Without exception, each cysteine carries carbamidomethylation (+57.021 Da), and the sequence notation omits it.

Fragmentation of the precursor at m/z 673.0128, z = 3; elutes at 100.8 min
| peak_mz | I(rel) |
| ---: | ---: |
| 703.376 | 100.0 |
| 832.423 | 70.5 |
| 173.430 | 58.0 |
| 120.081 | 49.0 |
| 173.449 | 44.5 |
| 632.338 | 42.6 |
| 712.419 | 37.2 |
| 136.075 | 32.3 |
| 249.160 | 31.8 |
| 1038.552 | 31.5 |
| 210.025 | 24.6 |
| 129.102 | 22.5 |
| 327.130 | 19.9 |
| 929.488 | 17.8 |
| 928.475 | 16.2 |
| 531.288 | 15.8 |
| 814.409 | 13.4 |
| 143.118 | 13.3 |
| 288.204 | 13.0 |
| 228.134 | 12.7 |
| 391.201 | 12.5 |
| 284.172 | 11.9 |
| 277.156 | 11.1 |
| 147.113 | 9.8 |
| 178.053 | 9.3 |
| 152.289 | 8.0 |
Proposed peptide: KVLELEPDNFEATNELR
Assignment confidence: 90%
Formula: C88H141N23O31
Calculated monoisotopic mass: 2016.0164 Da
Backbone bonds with an ion: 7 of 16
Protein match: RNA polymerase II-associated protein 3 (Rpap3, Q9D706)
Species: Mus musculus
Measured neutral mass: 2016.017 Da
Cleavage: one end was not made by the enzyme
Stretches of unproven order: K1-E6, P7-N9, N14-E15, L16-R17
Annotation: 120.081 immonium F | 288.204 y2 | 327.130 internal PDN | 531.288 y4 | 632.338 y5 | 703.376 y6 | 712.419 b6 | 814.409 y7-H2O | 832.423 y7 | 1038.552 b9

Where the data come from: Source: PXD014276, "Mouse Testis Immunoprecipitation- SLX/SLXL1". Organism of origin: Mus musculus. Sample details: material: testis lysate; treatment: SLX/SLXL1 antibody immunoprecipitation. The peptides result from digestion with trypsin. The technique used to fragment the peptides was HCD.